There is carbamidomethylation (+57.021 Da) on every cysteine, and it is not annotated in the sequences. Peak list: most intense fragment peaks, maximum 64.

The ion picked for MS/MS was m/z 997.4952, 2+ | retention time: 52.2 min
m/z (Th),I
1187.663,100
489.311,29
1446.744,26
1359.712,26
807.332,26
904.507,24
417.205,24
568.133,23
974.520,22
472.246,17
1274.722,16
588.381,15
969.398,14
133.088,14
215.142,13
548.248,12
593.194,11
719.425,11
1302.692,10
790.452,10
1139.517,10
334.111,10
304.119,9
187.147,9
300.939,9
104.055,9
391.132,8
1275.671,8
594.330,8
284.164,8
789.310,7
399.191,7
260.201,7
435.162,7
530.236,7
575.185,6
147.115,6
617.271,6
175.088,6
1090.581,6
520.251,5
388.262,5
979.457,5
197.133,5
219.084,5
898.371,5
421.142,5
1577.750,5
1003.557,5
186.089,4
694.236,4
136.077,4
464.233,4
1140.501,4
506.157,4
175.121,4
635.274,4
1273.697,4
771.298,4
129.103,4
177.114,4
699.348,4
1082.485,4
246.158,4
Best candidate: LTSDMSGDPSVNAMVTQLK (99%)
Share of listed intensity explained: 66% | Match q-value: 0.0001 | Neutral mass: 1992.976 Da
Explained peaks: 1187.663 y11 | 489.311 y4 | 1446.744 y14 | 1359.712 y13 | 807.332 b8 | 904.507 y8 | 417.205 b4 | 588.381 y5 | 215.142 b2 | 548.248 b5 | 719.425 y6 | 1302.692 y12 | 790.452 y7 | 334.111 SDM internal | 304.119 TSD internal | 187.147 a2 | 104.055 imm M | 391.132 DMSG internal | 594.330 y11(2+) | 284.164 b3-H2O | 399.191 b4-H2O | 260.201 y2 | 435.162 TSDM internal | 530.236 b5-H2O | 147.115 y1 | 617.271 b6-H2O | 520.251 a5 | 388.262 y3 | 197.133 b2-H2O | 219.084 MS internal | 421.142 SDMS internal | 186.089 NA internal | 635.274 b6 | 129.103 y1-H2O

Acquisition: Sample details: material: bacterial cells; medium: meat simulation medium; time: exponential growth phase. The proteins had been digested by trypsin. Mass spectrometer Q Exactive HF-X, fragmentation HCD.